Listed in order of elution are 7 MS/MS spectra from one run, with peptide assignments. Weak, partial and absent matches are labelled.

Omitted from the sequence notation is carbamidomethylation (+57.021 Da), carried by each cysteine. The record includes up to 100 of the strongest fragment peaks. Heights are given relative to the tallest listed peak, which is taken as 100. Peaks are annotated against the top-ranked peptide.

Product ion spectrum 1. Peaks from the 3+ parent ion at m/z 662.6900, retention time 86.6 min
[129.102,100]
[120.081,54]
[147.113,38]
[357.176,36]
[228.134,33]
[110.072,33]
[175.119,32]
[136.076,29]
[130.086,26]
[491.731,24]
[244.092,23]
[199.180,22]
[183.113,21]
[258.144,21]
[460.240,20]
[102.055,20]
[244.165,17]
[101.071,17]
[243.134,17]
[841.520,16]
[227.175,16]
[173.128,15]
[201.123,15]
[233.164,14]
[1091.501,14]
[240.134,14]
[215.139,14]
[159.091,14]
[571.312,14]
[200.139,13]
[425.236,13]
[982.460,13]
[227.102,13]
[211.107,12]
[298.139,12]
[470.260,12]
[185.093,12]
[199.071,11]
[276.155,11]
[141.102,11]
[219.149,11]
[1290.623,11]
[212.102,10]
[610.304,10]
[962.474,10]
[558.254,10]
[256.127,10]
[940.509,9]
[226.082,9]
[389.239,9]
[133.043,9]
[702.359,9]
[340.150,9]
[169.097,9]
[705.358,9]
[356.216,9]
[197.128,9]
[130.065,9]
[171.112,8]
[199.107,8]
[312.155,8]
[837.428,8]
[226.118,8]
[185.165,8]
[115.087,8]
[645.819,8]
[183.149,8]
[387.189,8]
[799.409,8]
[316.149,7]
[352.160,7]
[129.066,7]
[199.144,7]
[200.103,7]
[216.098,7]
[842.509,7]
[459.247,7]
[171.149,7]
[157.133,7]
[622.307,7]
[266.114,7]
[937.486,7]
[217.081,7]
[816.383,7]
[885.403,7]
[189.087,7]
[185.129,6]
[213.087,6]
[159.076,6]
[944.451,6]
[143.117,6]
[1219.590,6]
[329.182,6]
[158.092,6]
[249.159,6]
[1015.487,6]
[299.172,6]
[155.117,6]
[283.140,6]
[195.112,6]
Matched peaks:
147.113 → y1 +K
276.155 → y2 +E
389.239 → y3 +I
705.358 → y6 +GCV
1091.501 → y9 +EEQ
1219.590 → y10 +K
610.304 → y10++
1290.623 → y11 +A
645.819 → y11++
702.359 → y12++ +L
228.134 → b2 +IN
357.176 → b3 +E
470.260 → b4 +L
799.409 → b14++
129.102 → y1-H2O
130.086 → y1-NH3
258.144 → y2-H2O
816.383 → y7-NH3
944.451 → y8-H2O
211.107 → b2-NH3
340.150 → b3-NH3
200.139 → a2
329.182 → a3
356.216 → internal ELL
387.189 → internal KEE
101.071 → imm Q
102.055 → imm E
133.043 → imm C(cam)
Leading candidate: INELLLAKEEQGCVIEK
Estimated probability: 0.99
PTMs: only the fixed ones; Elemental formula: C86H148N22O29S; Theoretical neutral mass: 1985.0503 Da; Cleavages seen: 11 of 16; Order not fixed by the main ion series: I1-N2, E9-Q11, G12-V14

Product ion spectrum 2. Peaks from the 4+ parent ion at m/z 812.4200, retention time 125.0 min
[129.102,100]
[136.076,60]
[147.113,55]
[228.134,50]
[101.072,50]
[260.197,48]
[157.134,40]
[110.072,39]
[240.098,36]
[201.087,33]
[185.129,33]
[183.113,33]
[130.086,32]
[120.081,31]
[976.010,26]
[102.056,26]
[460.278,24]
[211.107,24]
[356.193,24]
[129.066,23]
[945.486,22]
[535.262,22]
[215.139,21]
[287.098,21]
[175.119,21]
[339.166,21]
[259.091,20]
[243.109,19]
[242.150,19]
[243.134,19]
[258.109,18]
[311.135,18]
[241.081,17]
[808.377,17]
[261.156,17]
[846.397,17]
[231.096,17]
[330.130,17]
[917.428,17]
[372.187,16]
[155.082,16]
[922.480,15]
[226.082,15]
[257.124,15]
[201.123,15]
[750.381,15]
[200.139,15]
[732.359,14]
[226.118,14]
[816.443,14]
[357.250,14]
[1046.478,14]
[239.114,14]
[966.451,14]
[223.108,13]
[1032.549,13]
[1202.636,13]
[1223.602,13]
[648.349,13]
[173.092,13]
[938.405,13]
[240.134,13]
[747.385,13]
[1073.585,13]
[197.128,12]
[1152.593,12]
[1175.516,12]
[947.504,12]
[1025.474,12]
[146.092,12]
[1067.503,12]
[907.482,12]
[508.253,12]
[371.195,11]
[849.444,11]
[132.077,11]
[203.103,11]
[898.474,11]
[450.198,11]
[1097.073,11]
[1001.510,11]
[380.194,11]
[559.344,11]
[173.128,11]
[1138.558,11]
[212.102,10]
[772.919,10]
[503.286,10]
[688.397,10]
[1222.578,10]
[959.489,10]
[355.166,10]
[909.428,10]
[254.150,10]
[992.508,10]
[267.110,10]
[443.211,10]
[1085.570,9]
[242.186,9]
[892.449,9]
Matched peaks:
147.113 → y1 +K
260.197 → y2 +L
460.278 → y4 +AE
559.344 → y5 +V
816.443 → y7 +QE
945.486 → y8 +E
1073.585 → y9 +K
1202.636 → y10 +E
907.482 → y15++
976.010 → y16++ +H
1032.549 → y17++ +I
1097.073 → y18++ +E
228.134 → b2 +LN
356.193 → b3 +Q
129.102 → y1-H2O
130.086 → y1-NH3
242.186 → y2-H2O
898.474 → y15-H2O++
1152.593 → y19-NH3++
211.107 → b2-NH3
339.166 → b3-NH3
909.428 → b8-NH3
200.139 → a2
330.130 → internal AEE
371.195 → internal ELQ
380.194 → internal EIH
443.211 → internal AEEL
508.253 → internal QEIH
101.072 → imm Q
102.056 → imm E
110.072 → imm H
Leading candidate: LNQQAEELQEIHEIQLQEKEQEVAELK
Estimated probability: 0.99
PTMs: none; Elemental formula: C139H228N38O51; Theoretical neutral mass: 3245.6416 Da; Cleavages seen: 14 of 26; Order not fixed by the main ion series: L1-N2, Q4-Q9, E13-Q17, Q21-E22, A24-E25

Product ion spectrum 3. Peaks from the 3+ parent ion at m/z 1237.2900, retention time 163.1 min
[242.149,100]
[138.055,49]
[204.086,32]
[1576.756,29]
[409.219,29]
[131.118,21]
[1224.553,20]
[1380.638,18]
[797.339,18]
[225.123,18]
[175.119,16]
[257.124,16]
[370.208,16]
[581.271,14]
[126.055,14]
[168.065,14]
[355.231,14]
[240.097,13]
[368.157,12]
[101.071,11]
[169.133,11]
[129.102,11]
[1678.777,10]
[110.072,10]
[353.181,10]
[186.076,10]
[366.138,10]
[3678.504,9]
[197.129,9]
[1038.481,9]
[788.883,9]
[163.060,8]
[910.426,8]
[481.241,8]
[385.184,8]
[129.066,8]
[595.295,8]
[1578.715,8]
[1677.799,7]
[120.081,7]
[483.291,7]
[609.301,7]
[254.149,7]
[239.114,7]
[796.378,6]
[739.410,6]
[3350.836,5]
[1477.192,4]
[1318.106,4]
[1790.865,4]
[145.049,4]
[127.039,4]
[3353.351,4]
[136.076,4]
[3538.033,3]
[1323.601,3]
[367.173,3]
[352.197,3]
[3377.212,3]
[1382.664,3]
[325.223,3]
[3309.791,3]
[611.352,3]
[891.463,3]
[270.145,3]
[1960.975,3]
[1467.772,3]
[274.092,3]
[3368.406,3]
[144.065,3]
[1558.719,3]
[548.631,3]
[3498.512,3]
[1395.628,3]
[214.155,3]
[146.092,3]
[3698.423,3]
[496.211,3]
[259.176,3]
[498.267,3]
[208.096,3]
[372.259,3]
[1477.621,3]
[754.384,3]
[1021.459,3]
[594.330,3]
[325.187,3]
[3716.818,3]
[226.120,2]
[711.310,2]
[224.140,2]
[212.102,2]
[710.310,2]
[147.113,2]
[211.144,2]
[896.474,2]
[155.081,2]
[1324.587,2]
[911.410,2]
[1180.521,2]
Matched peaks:
175.119 → y1 +R
409.219 → y3 +YA
581.271 → y5 +GD
710.310 → y6 +E
797.339 → y7 +S
910.426 → y8 +L
1038.481 → y9 +Q
1224.553 → y11 +GE
1323.601 → y12 +V
1380.638 → y13 +G
1576.756 → y15 +PV
788.883 → y15++
1677.799 → y16 +T
1790.865 → y17 +L
1960.975 → y19 +GL
242.149 → b2 +IQ
355.231 → b3 +L
483.291 → b4 +Q
611.352 → b5 +Q
739.410 → b6 +Q
1021.459 → y9-NH3
1477.192 → y27-NH3++
224.140 → b2-H2O
225.123 → b2-NH3
594.330 → b5-NH3
214.155 → a2
169.133 → internal PV-CO
197.129 → internal PV
254.149 → internal PVG
257.124 → internal QQ
370.208 → internal QLQ
385.184 → internal QQQ
498.267 → internal QLQQ
101.071 → imm Q
110.072 → imm H
136.076 → imm Y
711.310 → y6 isotope
Leading candidate: IQLQQQQQQSCQHLGLLTPVGVGEQLSEGDYAR selected as M+1
Estimated probability: 0.90
PTMs: only the fixed ones; Elemental formula: C157H254N48O54S; Theoretical neutral mass: 3707.8326 Da; Cleavages seen: 19 of 32; Order not fixed by the main ion series: I1-Q2, Q7-L14, G15-L16, P19-V20, G23-E24, G29-D30, Y31-A32

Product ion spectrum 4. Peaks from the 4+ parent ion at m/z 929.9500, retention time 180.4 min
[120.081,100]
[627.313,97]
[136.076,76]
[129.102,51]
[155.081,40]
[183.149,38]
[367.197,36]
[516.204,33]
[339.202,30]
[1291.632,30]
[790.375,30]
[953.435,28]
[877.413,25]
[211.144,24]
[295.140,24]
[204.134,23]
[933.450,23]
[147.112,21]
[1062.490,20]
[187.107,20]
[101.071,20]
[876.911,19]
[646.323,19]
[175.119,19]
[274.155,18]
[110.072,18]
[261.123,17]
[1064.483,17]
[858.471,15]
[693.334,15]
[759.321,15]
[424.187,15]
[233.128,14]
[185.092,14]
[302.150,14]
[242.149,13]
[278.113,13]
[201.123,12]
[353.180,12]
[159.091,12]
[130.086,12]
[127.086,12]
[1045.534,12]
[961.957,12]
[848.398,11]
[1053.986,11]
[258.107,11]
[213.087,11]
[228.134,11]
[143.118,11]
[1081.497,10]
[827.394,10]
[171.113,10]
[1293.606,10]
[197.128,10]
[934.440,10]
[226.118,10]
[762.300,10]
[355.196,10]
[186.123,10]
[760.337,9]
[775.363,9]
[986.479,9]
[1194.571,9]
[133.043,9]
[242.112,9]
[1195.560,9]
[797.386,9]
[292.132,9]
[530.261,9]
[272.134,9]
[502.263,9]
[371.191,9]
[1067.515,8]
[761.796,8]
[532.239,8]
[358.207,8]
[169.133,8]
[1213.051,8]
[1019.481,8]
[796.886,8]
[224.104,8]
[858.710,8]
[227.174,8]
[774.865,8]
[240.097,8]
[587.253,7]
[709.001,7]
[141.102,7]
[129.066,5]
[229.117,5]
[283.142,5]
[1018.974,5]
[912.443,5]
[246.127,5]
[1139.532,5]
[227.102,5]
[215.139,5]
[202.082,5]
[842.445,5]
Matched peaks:
147.112 → y1 +K
204.134 → y2 +G
367.197 → y3 +Y
530.261 → y4 +Y
627.313 → y5 +P
790.375 → y6 +Y
953.435 → y7 +Y
1081.497 → y8 +Q
1194.571 → y9 +L
1291.632 → y10 +P
646.323 → y10++
796.886 → y13++ +PGF
1067.515 → y28+++
272.134 → b2 +RD
516.204 → b4 +ED
759.321 → b6 +KD
986.479 → b8 +KV
693.334 → b12++
774.865 → b13++ +Y
848.398 → b14++ +F
876.911 → b15++ +G
933.450 → b16++ +L
961.957 → b17++ +G
1018.974 → b18++ +N
1062.490 → b19++ +S
1139.532 → b21++ +PG
1213.051 → b22++ +F
129.102 → y1-H2O
130.086 → y1-NH3
186.123 → y2-H2O
187.107 → y2-NH3
1064.483 → y8-NH3
1053.986 → b19-NH3++
127.086 → internal PG-CO
143.118 → internal GL-CO
155.081 → internal PG
171.113 → internal GL
183.149 → internal PL-CO
185.092 → internal SP
201.123 → internal VE-CO
202.082 → internal NS
211.144 → internal PL
224.104 → internal SPG-H2O
228.134 → internal GLG
229.117 → internal VE
233.128 → internal YP-CO
242.112 → internal SPG
242.149 → internal LQ
261.123 → internal YP
302.150 → internal PGF
339.202 → internal PLQ
424.187 → internal YYP
502.263 → internal PLQY
101.071 → imm Q
120.081 → imm F
136.076 → imm Y
775.363 → b13++ isotope
797.386 → y13++ isotope
877.413 → b15++ isotope
1019.481 → b18++ isotope
Leading candidate: RDEDKDKVGNVEYFGLGNSPGFPLQYYPYYGK selected as M+1
Estimated probability: 0.90
PTMs: none; Elemental formula: C172H243N41O52; Theoretical neutral mass: 3714.7631 Da; Cleavages seen: 23 of 31; Order not fixed by the main ion series: R1-D2, E3-D4, K5-D6, K7-V8, G9-E12, P20-G21

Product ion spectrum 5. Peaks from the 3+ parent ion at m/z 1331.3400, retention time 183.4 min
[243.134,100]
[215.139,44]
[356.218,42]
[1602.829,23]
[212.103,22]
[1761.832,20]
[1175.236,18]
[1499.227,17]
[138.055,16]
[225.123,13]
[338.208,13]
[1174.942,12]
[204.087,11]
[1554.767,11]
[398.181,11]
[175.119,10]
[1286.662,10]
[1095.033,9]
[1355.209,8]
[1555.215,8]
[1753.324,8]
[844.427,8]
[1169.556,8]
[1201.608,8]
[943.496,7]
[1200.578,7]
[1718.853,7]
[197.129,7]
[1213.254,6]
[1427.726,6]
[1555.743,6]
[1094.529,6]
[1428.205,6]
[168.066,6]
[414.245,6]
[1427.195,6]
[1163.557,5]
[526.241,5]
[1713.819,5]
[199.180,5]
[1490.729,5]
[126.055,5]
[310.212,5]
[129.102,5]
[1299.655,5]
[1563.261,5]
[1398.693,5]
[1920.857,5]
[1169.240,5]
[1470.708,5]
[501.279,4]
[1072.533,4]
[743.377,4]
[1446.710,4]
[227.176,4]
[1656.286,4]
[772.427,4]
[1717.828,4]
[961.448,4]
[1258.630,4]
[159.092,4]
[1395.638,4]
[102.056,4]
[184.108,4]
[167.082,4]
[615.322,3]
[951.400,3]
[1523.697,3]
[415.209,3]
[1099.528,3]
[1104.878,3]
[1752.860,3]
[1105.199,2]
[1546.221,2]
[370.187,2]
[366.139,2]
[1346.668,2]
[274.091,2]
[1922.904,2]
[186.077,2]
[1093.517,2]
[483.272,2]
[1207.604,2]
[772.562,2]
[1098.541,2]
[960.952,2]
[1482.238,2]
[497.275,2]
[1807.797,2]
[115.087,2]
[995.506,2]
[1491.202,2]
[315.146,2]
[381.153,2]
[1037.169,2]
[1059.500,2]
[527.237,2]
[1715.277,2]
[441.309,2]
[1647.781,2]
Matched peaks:
175.119 → y1 +R
414.245 → y4 +PAA
501.279 → y5 +S
615.322 → y6 +N
743.377 → y7 +Q
844.427 → y8 +T
943.496 → y9 +V
1072.533 → y10 +E
1200.578 → y11 +Q
1299.655 → y12 +V
1446.710 → y13 +F
1602.829 → y15 +GV
1717.828 → y16 +D
1094.529 → y20++
1201.608 → y22++ +TI
1286.662 → y24++ +GL
1355.209 → y25++ +H
1398.693 → y26++ +S
1427.195 → y27++ +G
1470.708 → y28++ +S
1499.227 → y29++ +G
1563.261 → y30++ +Q
1656.286 → y31++ +W
1761.832 → y33++ +PN
243.134 → b2 +EL
356.218 → b3 +L
1346.668 → b25++
483.272 → y5-H2O
1490.729 → y29-NH3++
1554.767 → y30-NH3++
1647.781 → y31-NH3++
1752.860 → y33-H2O++
1753.324 → y33-NH3++
225.123 → b2-H2O
338.208 → b3-H2O
102.056 → a1
215.139 → a2
184.108 → internal PN-CO
199.180 → internal LL-CO
212.103 → internal PN
227.176 → internal LL
315.146 → internal WQ
398.181 → internal PNW
526.241 → internal PNWQ
159.092 → imm W
1095.033 → y20++ isotope
Leading candidate: ELLLPNWQGSGSHGLTIAQRDDGVFVQEVTQNSPAAR selected as M+1
Estimated probability: 0.85
PTMs: none; Elemental formula: C173H272N52O57; Theoretical neutral mass: 3989.9984 Da; Cleavages seen: 26 of 36; Order not fixed by the main ion series: E1-L2, P5-N6, G14-L15, T16-I17, A18-D21, G23-V24, P34-A36

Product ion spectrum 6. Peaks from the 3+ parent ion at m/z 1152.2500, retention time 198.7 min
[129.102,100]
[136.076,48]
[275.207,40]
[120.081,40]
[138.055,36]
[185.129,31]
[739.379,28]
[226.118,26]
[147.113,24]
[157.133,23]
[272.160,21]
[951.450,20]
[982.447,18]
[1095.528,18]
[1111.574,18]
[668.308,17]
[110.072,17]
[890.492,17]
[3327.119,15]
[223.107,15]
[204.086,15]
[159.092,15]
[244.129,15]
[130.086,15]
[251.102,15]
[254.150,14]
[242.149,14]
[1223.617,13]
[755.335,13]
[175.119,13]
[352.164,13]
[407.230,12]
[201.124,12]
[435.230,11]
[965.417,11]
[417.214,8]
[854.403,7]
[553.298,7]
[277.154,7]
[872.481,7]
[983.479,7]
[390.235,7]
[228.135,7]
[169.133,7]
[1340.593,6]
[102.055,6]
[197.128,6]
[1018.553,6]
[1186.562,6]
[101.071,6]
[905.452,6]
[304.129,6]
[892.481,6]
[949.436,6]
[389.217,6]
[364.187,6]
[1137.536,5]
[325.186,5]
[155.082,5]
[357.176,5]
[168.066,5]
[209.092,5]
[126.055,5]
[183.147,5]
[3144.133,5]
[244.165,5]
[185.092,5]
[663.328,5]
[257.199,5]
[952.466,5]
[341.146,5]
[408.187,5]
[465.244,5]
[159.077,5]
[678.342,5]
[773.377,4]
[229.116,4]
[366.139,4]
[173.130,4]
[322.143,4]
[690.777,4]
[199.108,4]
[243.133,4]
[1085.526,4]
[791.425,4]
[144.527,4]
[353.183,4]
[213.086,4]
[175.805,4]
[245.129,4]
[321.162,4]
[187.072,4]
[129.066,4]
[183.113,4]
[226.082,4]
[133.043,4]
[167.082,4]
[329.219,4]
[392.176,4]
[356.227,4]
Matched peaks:
147.113 → y1 +K
275.207 → y2 +K
390.235 → y3 +D
553.298 → y4 +Y
277.154 → y4++
739.379 → y5 +W
854.403 → y6 +D
982.447 → y7 +Q
1095.528 → y8 +I
185.129 → b2 +LA
272.160 → b3 +S
435.230 → b4 +Y
663.328 → b6 +LD
791.425 → b7 +K
890.492 → b8 +V
1018.553 → b9 +Q
129.102 → y1-H2O
130.086 → y1-NH3
257.199 → y2-H2O
965.417 → y7-NH3
254.150 → b3-H2O
417.214 → b4-H2O
872.481 → b8-H2O
157.133 → a2
244.165 → a3
407.230 → a4
356.227 → internal KVQ
357.176 → internal LEN
364.187 → internal SYL
101.071 → imm Q
102.055 → imm E
136.076 → imm Y
159.092 → imm W
Leading candidate: LASYLDKVQALEEANNDLENKIQDWYDKK selected as M+1
Estimated probability: 0.80

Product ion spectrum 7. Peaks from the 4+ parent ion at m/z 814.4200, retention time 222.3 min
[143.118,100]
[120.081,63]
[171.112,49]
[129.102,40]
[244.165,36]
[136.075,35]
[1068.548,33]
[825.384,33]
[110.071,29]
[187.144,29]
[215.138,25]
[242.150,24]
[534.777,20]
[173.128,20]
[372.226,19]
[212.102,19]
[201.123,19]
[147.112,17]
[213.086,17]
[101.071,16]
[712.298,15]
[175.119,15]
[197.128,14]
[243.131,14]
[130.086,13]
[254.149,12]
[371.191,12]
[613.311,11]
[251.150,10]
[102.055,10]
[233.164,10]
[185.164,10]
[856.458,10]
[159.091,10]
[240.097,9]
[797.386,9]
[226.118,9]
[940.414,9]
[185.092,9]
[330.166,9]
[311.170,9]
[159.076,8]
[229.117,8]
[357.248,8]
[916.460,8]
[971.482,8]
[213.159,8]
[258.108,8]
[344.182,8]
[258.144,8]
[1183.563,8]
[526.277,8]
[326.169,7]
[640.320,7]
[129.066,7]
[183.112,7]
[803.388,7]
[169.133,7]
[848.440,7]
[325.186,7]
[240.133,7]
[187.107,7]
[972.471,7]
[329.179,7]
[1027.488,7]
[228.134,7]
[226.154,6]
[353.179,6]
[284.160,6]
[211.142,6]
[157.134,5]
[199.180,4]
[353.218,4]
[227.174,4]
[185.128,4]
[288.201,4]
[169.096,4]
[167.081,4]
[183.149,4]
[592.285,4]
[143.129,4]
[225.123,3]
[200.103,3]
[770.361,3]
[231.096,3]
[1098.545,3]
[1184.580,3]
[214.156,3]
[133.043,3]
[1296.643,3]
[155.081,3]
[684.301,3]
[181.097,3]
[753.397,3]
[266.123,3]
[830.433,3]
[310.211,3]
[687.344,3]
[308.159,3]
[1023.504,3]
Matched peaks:
147.112 → y1 +K
244.165 → y2 +P
357.248 → y3 +L
856.458 → y7
971.482 → y8 +D
1068.548 → y9 +P
534.777 → y9++
1183.563 → y10 +D
592.285 → y10++
1296.643 → y11 +L
171.112 → b2 +GL
242.150 → b3 +A
329.179 → b4 +S
129.102 → y1-H2O
130.086 → y1-NH3
226.154 → y2-H2O
640.320 → y11-NH3++
311.170 → b4-H2O
143.118 → a2
214.156 → a3
157.134 → internal LA-CO
159.076 → internal AS
173.128 → internal SL-CO
183.112 → internal SL-H2O
183.149 → internal LP-CO
185.092 → internal DP-CO
185.128 → internal LA
187.144 → internal TL-CO
197.128 → internal TL-H2O
201.123 → internal SL
211.142 → internal LP
213.086 → internal DP
215.138 → internal TL
225.123 → internal LE-H2O
229.117 → internal LD
231.096 → internal ET
240.097 → internal EQ-H2O
243.131 → internal LE
251.150 → internal LH
258.108 → internal EQ
266.123 → internal QH
326.169 → internal LDP
330.166 → internal SLE
344.182 → internal IET
353.179 → internal LEQ-H2O
371.191 → internal LEQ
526.277 → internal FQHL
712.298 → internal PDSFQH
101.071 → imm Q
102.055 → imm E
110.071 → imm H
120.081 → imm F
136.075 → imm Y
Leading candidate: GLASLEQLYLHFNQIETLDPDSFQHLPK selected as M+1
Estimated probability: 0.90
PTMs: none; Elemental formula: C149H225N37O45; Theoretical neutral mass: 3252.6455 Da; Cleavages seen: 11 of 27; Order not fixed by the main ion series: G1-L2, L5-T17, S22-H25

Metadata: The specimen is from Homo sapiens. Breast tumor biopsy proteomes were interpreted against reference proteome profiles of primary mammary fibroblasts (quiescent, TGFβ- or IL-1β-treated) and of a breast carcinoma cell line. This dataset holds the reference profile of untreated ZR-75-1 breast cancer cells, cytoplasmic fraction, analysed by label-free shotgun proteomics. Sample details: strain: ZR-75-1; material: cultured breast cancer cells; health: breast carcinoma cell line; method: label-free LC-MS/MS, Q Exactive. The protease here was trypsin. Precursor fragmentation: HCD.